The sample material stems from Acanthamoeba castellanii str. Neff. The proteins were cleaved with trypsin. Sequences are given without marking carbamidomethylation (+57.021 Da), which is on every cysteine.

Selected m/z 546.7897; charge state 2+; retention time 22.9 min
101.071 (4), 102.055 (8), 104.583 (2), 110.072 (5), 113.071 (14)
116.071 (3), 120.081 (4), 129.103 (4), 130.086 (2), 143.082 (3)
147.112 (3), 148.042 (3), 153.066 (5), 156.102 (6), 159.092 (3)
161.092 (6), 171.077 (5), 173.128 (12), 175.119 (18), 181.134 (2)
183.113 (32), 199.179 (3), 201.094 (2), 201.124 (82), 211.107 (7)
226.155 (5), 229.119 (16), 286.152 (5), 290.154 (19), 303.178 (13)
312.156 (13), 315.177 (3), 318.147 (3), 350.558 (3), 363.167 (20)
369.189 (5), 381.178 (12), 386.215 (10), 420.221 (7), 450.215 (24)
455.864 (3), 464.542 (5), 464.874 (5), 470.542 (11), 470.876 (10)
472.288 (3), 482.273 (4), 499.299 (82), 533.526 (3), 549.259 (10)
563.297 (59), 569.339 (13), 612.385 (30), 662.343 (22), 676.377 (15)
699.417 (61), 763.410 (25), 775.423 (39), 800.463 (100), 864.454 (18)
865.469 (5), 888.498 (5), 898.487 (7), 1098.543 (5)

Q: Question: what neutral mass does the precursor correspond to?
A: Computed: 1091.565 Da. Method: (m/z − 1.00728) × 2.

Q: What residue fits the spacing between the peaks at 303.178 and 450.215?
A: A gap of 147.037 fits methionine (M) with oxidation, residue mass 147.035.

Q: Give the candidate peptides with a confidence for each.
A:
#1 EVTSILM(+15.99)QR - very high, 99%

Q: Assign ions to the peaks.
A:
m/z 175.119: y1 +R
m/z 303.178: y2 +Q
m/z 450.215: y3 +M(+15.99)
m/z 563.297: y4 +L
m/z 676.377: y5 +I
m/z 763.410: y6 +S
m/z 864.454: y7 +T
m/z 482.273: y8++ +V
m/z 229.119: b2 +EV
m/z 286.152: y2-NH3
m/z 386.215: y3-CH4SO
m/z 499.299: y4-CH4SO
m/z 612.385: y5-CH4SO
m/z 699.417: y6-CH4SO
m/z 800.463: y7-CH4SO
m/z 211.107: b2-H2O
m/z 312.156: b3-H2O
m/z 102.055: a1
m/z 201.124: a2
m/z 101.071: Q immonium

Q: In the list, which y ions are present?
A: y1, y2, y3, y4, y5, y6, y7 and y8.

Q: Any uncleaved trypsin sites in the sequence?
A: No missed cleavages.

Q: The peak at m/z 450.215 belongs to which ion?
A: At m/z 450.215: y3, corresponding to the last 3 residues (MQR), charge 1+.